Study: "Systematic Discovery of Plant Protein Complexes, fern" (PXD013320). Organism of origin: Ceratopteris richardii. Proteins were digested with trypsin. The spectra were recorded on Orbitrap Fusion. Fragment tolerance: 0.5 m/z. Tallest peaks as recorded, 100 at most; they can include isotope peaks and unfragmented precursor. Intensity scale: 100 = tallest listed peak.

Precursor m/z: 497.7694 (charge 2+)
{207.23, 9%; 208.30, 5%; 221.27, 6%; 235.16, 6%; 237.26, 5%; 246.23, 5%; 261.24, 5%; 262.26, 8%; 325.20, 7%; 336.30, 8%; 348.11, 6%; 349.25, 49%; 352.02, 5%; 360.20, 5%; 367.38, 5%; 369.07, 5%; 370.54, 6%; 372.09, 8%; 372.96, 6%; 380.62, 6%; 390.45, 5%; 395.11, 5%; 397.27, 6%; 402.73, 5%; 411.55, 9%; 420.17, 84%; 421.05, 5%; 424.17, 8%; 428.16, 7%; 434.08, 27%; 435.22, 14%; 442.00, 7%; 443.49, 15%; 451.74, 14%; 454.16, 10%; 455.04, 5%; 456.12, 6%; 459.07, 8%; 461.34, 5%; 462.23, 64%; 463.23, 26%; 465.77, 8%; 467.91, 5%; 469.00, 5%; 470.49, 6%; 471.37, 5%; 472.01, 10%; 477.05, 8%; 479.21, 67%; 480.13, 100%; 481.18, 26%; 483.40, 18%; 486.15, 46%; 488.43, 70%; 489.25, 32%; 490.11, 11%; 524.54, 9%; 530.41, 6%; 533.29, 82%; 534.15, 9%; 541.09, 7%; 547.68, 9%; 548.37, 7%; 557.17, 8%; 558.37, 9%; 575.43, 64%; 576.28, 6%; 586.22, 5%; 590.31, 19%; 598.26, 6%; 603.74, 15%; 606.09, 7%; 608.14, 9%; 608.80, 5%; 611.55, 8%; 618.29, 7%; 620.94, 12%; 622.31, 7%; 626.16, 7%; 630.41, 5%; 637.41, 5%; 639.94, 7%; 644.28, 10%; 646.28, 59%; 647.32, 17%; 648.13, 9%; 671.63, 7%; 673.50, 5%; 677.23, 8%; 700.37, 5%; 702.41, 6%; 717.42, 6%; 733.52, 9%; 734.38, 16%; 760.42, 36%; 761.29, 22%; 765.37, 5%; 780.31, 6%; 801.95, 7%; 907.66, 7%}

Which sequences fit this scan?
AYNILASSR 0.98

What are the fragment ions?
a2 (207.23), b2 (235.16), y2 (262.26), y3 or b3 (349.25), y4 (420.17), y4 isotope (421.05), b4 (462.23), b4 isotope (463.23), precursor-H2O^2+ (488.43), y5 (533.29), y5 isotope (534.15), b5-H2O (557.17), b5-NH3 (558.37), b5 (575.43), b5 isotope (576.28), y6 (646.28), y6 isotope (647.32), b7 (733.52), y7 (760.42), y7 isotope (761.29)

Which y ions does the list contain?
y2, y4, y5, y6 and y7.

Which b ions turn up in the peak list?
b2, b4, b5 and b7.

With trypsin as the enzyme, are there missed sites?
There are none.

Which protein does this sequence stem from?
Uncharacterized protein (KP509_21G006000, A0A8T2S7F3), residues 175 to 183.